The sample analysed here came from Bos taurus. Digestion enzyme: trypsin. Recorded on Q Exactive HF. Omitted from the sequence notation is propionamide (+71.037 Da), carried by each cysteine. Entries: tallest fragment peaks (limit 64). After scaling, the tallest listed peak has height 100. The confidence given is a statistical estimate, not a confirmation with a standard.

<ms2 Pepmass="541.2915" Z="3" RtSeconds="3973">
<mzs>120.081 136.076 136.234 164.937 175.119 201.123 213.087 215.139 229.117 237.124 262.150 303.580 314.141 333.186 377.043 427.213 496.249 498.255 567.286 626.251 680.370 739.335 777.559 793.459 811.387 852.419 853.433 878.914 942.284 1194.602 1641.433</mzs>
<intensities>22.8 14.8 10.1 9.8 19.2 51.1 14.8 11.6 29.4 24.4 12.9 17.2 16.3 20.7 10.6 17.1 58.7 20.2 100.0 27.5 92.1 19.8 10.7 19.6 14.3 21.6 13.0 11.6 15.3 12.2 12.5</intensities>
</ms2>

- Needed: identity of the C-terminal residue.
  Arginine (R).

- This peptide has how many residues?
  It has 15 residues.

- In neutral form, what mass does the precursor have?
  1620.853 Da. Working: subtract the proton mass 1.00728 from the m/z, then multiply by 3.

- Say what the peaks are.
  y(5) 567.286
y(6) 680.370
y(4) 496.249
y(3) 333.186
b(5)-H2O 498.255
y(7) 793.459
y(1) 175.119
b(4)-H2O 427.213
imm Y 136.076
b(2)-H2O 213.087
b(8)-H2O 811.387
y(2) 262.150
internal TL 215.139

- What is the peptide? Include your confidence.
  ETTLAANQLLAYASR
Reliability: 99%
Next best: nothing close

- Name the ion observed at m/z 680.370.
  The m/z 680.370 peak is y(6), meaning the last 6 residues (LAYASR), charge 1+.

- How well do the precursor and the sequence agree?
  From the calculated m/z, 541.2897, an error of +3.4 ppm follows.

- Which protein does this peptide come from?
  Lysosomal alpha-mannosidase (MAN2B1, Q29451), residues 942 to 956.